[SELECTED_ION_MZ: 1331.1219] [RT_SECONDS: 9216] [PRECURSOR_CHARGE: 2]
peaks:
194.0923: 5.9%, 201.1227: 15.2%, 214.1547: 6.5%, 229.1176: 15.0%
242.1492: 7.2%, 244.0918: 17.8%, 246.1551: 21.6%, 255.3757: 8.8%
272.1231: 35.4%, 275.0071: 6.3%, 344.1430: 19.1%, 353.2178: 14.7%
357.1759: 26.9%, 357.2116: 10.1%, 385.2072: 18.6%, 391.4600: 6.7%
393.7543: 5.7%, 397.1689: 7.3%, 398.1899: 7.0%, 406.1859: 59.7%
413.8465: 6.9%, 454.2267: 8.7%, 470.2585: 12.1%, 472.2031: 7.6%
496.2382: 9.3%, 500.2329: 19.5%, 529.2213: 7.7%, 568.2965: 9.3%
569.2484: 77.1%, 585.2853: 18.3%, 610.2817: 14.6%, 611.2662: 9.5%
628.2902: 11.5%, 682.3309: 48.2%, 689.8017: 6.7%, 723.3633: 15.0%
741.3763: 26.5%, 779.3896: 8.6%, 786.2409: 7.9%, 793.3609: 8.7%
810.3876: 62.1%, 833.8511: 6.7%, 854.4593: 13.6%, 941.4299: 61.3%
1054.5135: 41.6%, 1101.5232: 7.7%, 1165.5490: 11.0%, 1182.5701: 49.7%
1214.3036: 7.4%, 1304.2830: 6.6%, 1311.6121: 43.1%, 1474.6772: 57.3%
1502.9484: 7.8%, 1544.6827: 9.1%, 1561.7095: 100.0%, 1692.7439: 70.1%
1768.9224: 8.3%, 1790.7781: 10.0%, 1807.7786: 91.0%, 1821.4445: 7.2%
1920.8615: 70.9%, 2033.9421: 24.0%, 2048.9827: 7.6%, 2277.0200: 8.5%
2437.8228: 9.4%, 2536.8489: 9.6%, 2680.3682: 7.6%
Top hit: GVDLDQLLDMSYEQLMQLYC(cam)AR
Assignment confidence: 99%
Formula: C114H181N29O38S3
Error: +0.3 ppm
Bond coverage: 18 of 21
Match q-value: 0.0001
Protein match: 40S ribosomal protein S15 (RPS15, A0A671UJX3)
Protein positions: 19-40
Neutral mass: 2660.229 Da
Residues the ladder does not order: G1-D3, A21-R22
Fragment annotation: y12 (1561.7095), y14 (1807.7786), y4 (569.2484), y15 (1920.8615), y13 (1692.7439), y6 (810.3876), y7 (941.4299), y3 (406.1859), y11 (1474.6772), y9 (1182.5701), y5 (682.3309), y10 (1311.6121), y8 (1054.5135), b3 (272.1231), int. LDQ (357.1759), b7 (741.3763), y16 (2033.9421), y2 (246.1551), b5 (500.2329), int. DLD (344.1430), b4 (385.2072), int. DQ (244.0918), int. DL-CO (201.1227), b7-H2O (723.3633), int. DL (229.1176), b6-H2O (610.2817), b8 (854.4593), int. LDQL (470.2585), b6 (628.2902), y9-NH3 (1165.5490), a4 (357.2116), b6-NH3 (611.2662), y12-NH3 (1544.6827), y6-NH3 (793.3609), y18 (2277.0200), int. DLDQ (472.2031), int. QL (242.1492), int. QL-CO (214.1547)

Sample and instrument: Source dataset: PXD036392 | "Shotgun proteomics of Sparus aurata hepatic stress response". Source species: Sparus aurata. Sample details: material: liver; trial: net handling; time: 45 days. Digested with trypsin. Note that the instrument was Q Exactive.